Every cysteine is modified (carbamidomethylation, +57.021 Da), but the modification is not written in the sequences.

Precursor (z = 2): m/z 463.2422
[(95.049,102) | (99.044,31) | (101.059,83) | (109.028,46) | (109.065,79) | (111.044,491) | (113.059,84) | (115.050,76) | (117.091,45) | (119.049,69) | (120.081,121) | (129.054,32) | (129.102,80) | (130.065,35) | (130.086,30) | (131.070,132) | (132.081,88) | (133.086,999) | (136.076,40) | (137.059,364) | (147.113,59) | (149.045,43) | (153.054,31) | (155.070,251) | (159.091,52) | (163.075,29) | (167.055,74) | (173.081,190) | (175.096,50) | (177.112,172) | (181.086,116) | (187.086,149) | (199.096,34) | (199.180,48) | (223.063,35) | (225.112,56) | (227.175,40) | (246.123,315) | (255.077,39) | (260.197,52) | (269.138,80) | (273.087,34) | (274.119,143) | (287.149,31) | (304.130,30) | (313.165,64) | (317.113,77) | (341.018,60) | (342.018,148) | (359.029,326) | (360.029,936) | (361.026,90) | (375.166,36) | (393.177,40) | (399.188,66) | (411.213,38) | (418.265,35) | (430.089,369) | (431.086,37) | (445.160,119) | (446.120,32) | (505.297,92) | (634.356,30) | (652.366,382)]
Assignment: SWFSSALK, 99%
Mods: none; Chemical formula: C44H64N10O12; Monoisotopic mass: 924.4705 Da; Intensity explained: 18%; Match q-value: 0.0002; Residues whose order the peaks leave open: S1-W2, S5-A6
Marked peaks: 120.081 is imm(F) | 129.102 is y1-H2O+ | 130.086 is y1-NH3+ | 147.113 is y1+ | 159.091 is imm(W) | 246.123 is a2+ | 260.197 is y2+ | 274.119 is b2+ | 411.213 is y7-NH3++ | 418.265 is y4+ | 505.297 is y5+ | 634.356 is y6-H2O+ | 652.366 is y6+

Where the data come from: The origin of the sample is Drosophila melanogaster. Sample details: material: ovary; extract: streptavidin-enriched biotinylated peptides. Proteolysis: trypsin. Instrument and fragmentation method: Orbitrap Eclipse, HCD.